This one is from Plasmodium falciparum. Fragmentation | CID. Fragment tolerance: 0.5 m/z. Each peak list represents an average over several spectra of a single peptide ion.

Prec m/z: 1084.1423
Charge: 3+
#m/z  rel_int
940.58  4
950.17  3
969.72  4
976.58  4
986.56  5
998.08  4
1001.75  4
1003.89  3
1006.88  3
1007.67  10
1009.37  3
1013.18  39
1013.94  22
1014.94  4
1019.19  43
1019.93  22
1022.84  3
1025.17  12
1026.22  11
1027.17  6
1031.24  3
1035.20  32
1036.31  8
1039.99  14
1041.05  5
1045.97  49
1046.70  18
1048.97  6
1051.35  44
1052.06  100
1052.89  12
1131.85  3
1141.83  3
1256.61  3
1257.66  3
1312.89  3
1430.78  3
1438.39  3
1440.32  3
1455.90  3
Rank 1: NKIENYEHIDNAS[+79.9663]S[+79.9663]EISNKENC[+57.0215]LIQK
Posterior probability: 0.35
Alternative assignments: NKIENYEHIDNASS[+79.9663]EIS[+79.9663]NKENC[+57.0215]LIQK - 0.20; NKIENYEHIDNAS[+79.9663]SEIS[+79.9663]NKENC[+57.0215]LIQK - 0.20
The site of the modification is ambiguous.
Interpreted peaks (best match): 1256.61 [b10], 1009.37 [b16^2], 1455.90 [y24-H3PO4^2], 1003.89 [b17-H3PO4^2], 1051.35 [prec-H3PO4^3]